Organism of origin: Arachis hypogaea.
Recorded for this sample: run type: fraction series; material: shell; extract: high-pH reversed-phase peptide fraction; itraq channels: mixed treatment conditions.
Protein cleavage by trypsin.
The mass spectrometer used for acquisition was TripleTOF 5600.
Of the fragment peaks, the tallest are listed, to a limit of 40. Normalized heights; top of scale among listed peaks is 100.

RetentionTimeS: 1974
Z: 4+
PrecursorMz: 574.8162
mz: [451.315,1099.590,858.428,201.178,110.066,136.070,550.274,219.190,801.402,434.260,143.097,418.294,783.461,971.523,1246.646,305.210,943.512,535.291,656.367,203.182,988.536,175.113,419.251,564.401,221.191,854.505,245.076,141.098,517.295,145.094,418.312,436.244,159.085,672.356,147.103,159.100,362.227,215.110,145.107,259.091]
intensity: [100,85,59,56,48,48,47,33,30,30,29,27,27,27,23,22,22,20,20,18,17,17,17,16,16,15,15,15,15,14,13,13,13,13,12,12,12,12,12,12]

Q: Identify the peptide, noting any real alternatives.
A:
1. [iTRAQ8plex]-ETHEGLQFLEDELK[iTRAQ8plex], 99%

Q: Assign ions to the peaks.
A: [(434.260, "b1"), (451.315, "y1"), (517.295, "b2-H2O"), (564.401, "y2"), (672.356, "b3"), (801.402, "b4"), (858.428, "b5"), (943.512, "a6"), (971.523, "b6"), (1099.590, "b7"), (1246.646, "b8")]

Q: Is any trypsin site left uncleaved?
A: It has none.